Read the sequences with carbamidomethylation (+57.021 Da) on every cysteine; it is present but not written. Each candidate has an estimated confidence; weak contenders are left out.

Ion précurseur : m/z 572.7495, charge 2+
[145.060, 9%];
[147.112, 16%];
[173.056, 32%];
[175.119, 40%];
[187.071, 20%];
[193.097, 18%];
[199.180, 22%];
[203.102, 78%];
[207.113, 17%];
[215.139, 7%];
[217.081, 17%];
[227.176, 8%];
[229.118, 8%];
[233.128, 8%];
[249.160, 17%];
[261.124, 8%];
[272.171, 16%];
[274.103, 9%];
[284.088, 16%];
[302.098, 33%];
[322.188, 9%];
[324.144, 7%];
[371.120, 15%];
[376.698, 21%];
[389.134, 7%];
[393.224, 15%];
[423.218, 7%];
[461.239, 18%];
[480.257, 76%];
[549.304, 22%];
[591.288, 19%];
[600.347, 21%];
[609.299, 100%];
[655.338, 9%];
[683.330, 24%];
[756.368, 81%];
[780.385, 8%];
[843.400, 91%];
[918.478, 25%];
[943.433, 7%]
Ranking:
#1 DGESFESAFR (confident)
Modifications: none; Precursor error: +1.0 ppm; Source protein: Small ribosomal subunit protein bS21 (rpsU, Q6MR60)
Labelled peaks: 609.299 (y5), 843.400 (y7), 756.368 (y6), 480.257 (y4), 175.119 (y1), 302.098 (b3), 173.056 (b2), 187.071 (GE internal), 591.288 (y5-H2O), 217.081 (ES internal), 284.088 (b3-H2O), 393.224 (y3), 371.120 (b4-H2O), 322.188 (y2), 145.060 (a2), 274.103 (a3), 389.134 (b4)

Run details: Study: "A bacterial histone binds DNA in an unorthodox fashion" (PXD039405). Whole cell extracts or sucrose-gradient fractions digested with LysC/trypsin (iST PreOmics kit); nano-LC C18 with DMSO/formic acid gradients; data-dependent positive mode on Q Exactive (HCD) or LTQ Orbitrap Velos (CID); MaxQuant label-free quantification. Conditions of this sample: organism: Bdellovibrio bacteriovorus; material: cells; extract: whole cell extract; method: Q Exactive, HCD, 120 min gradient. The digest was prepared with trypsin. Peptides were fragmented with HCD.